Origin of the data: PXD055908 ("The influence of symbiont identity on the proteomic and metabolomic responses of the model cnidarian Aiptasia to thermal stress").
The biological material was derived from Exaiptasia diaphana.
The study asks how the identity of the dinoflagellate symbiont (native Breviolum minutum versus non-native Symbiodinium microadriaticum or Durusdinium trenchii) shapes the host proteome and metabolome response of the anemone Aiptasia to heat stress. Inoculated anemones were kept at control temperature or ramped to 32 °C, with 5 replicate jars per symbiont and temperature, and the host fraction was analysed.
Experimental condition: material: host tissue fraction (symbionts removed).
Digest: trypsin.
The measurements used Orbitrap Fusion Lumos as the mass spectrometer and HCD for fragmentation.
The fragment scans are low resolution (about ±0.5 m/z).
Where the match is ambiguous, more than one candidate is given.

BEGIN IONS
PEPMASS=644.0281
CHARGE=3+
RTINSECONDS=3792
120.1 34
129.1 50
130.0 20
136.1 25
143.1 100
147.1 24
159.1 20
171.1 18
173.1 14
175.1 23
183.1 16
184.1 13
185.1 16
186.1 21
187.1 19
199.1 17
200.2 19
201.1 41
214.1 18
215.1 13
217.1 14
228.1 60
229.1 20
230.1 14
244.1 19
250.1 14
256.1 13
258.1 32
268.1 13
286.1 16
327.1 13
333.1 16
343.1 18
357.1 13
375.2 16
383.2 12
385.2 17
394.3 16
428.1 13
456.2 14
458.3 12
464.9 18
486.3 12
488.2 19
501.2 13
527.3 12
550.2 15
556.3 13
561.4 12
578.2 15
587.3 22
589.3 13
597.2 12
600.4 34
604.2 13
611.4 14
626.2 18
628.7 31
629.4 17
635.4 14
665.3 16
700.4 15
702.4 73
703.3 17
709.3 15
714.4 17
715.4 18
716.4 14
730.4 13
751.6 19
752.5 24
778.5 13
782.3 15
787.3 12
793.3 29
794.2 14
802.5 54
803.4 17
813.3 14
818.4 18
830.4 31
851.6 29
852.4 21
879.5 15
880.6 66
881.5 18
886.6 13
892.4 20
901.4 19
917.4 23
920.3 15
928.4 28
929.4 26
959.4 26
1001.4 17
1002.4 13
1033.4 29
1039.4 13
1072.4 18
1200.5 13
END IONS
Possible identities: {"[+57.0215]-LGVTVFGPGKVEQEVSVK": "fairly high, 90%"}
Modified residues: carbamidomethylation on the N-terminus | Monoisotopic mass: 1929.0571 Da | Matched intensity: 32% | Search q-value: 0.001 | Precursor neutral mass: 1929.062 Da
Peak identities:
143.1	a1
702.4	y13^2
880.6	y17^2
228.1	b2
802.5	y15^2
129.1	y1-H2O
600.4	y11^2
120.1	immonium F
628.7	y12^2
147.1	y1
917.4	y8
200.2	a2
171.1	b1
818.4	y7
333.1	y3
327.1	b3
428.1	b4
561.4	y5
527.3	b5